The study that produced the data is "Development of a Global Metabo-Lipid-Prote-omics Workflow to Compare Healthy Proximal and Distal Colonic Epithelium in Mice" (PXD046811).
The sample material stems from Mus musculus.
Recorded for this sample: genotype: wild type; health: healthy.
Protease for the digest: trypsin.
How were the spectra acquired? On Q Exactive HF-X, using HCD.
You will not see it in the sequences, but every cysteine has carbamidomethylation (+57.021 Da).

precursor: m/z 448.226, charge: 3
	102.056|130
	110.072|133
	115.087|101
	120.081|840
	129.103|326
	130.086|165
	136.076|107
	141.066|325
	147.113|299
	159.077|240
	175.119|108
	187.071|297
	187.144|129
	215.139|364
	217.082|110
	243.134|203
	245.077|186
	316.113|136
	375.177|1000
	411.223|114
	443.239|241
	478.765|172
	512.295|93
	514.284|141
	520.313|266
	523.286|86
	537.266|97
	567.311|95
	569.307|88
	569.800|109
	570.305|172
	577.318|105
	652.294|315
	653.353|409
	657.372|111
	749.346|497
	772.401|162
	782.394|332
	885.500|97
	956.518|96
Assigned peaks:
147.11 → y(1)
520.31 → y(4)
657.37 → y(5)
772.40 → y(6)
443.24 → y(7)(2+)
956.52 → y(8)
478.77 → y(8)(2+)
514.28 → y(9)(2+)
187.07 → b(2)
316.11 → b(3)
129.10 → y(1)-H2O
130.09 → y(1)-NH3
569.80 → y(10)-H2O(2+)
159.08 → a(2)
102.06 → imm. E
110.07 → imm. H
136.08 → imm. Y
Candidate: ADEAALDHPYLK, probability 0.99
Calculated mass: 1341.6565 Da; Residues the ladder does not order: A1-D2, P9-L11